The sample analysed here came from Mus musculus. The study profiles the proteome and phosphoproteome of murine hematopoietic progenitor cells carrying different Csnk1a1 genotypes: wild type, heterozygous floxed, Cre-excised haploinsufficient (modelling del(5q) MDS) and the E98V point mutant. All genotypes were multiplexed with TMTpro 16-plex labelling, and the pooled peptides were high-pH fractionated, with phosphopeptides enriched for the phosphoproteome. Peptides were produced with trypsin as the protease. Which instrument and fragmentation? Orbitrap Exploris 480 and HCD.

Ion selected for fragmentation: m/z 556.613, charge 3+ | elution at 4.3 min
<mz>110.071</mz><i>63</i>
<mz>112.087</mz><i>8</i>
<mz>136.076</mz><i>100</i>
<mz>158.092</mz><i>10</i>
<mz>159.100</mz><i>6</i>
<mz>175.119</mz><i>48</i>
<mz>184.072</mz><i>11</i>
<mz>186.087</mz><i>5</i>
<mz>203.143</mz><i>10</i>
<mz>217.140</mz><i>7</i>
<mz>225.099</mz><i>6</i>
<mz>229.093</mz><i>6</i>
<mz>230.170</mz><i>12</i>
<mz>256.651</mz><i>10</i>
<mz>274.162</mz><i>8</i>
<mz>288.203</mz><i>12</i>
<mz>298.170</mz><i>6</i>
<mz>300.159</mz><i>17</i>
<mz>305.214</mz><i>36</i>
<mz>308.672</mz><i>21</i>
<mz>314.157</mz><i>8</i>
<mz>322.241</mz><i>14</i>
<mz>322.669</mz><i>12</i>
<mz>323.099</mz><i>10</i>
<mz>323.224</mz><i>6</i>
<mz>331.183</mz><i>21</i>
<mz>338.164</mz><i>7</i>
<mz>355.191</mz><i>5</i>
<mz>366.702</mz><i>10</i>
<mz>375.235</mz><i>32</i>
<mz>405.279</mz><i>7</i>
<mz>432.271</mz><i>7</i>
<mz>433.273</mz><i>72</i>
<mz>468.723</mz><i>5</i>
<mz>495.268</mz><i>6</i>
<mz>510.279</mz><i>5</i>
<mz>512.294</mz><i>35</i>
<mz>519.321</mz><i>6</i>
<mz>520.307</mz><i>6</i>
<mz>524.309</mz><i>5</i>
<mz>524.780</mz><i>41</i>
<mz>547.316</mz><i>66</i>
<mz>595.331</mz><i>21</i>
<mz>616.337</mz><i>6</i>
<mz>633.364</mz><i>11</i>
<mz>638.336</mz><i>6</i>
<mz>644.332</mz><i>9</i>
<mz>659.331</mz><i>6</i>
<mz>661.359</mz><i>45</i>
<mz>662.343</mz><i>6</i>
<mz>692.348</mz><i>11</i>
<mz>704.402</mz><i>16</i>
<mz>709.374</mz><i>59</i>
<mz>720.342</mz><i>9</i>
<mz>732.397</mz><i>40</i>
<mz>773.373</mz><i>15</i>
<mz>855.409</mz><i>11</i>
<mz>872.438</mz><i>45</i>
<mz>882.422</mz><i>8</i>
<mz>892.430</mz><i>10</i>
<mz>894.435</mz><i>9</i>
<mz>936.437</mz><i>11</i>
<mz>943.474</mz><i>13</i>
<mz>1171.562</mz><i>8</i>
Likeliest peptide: [+304.2071]-QNNAYNM[+15.9949]HSIR
ID confidence: confident
Runners-up: -
Modified residues: a TMTpro tag on the N-terminus and oxidation on M7 | Elemental formula: C63[13C]7H111N21[15N]2O22S | Calculated monoisotopic mass: 1666.8170 Da | Share of listed intensity explained: 71% | Bonds covered: 10 of 10 | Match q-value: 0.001 | From protein: Serine/threonine-protein phosphatase 2A 56 kDa regulatory subunit alpha isoform (Ppp2r5a, Q6PD03) | Measured neutral mass: 1666.817 Da | Order taken from the database: none
Peak annotations: Imm-Y 136.076, b1 433.273, b2 547.316, Imm-H 110.071, y6-CH4SO 709.374, y1 175.119, b3 661.359, y7-CH4SO 872.438, b4 732.397, whole tag 305.214, y4 512.294, y3 375.235, y5-CH4SO 595.331, a4 704.402, y6 773.373, y8-CH4SO 943.474, y2 288.203, y7 936.437, a3 633.364, y1-NH3 158.092, y4++ 256.651, b3-NH3 644.332, Imm-R-NH3 112.087, y10-CH4SO 1171.562, a1 405.279, a2 519.321, y4-NH3 495.268, y5 659.331, internal NN 229.093, internal HS 225.099, y7++ 468.723, internal NA 186.087